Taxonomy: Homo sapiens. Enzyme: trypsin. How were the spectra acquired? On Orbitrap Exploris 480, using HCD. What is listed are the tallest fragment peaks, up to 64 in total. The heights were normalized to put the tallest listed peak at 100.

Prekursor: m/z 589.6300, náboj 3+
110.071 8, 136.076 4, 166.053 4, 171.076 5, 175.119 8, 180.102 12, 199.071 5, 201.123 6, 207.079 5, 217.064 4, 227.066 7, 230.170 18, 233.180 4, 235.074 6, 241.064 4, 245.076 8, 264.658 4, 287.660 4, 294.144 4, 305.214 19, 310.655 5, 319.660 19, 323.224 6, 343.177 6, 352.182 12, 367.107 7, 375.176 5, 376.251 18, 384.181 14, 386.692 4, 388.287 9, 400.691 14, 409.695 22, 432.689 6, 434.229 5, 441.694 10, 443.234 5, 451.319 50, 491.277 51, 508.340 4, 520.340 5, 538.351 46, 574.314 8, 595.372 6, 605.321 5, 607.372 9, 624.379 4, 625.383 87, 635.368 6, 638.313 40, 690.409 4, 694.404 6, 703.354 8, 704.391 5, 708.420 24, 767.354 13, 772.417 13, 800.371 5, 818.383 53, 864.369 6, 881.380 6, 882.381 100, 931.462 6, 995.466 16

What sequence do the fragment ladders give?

In neutral form, the 3+ precursor at m/z 589.6300 has a mass of 1765.868 Da.

Reading from the C-terminal end, the y series starts at water plus a proton (19.018):
y1 451.319: +432.301 = K(+304.21)
y2 538.351: +87.032 = S
y3 625.383: +87.032 = S
y4 772.417: +147.034 = M(+15.99)
Subtract the last y ion from the whole peptide (MH+): 994.46 = a gap, not read here

Series: b; read from: N-terminus; start: a proton (1.007):
b1 376.251: +375.244 = A with the terminal +304.21
b2 491.277: +115.026 = D
b3 638.313: +147.036 = M(+15.99)
b4 767.354: +129.041 = E
b5 882.381: +115.027 = D
b6 995.466: +113.085 = L/I

The sequence assigned to this spectrum is (tmtpro)-ADM(ox)EDLM(ox)SSK(tmtpro), and its computed mass is 1765.872 Da. The masses do not tell L from I, so that choice is not read from the ladders.

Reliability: high, 99%
Labelled peaks: 882.381 is b5, 625.383 is y3, 818.383 is b5-CH4SO, 491.277 is b2, 451.319 is y1, 538.351 is y2, 638.313 is b3, 708.420 is y4-CH4SO, 305.214 is whole tag, 376.251 is b1, 995.466 is b6, 772.417 is y4, 767.354 is b4, 607.372 is y3-H2O, 245.076 is internal ED, 574.314 is b3-CH4SO, 703.354 is b4-CH4SO, 227.066 is internal ED-H2O, 864.369 is b5-H2O, 235.074 is internal M(ox)S, 931.462 is b6-CH4SO, 520.340 is y2-H2O, 207.079 is internal M(ox)S-CO, 217.064 is internal M(ox)S-H2O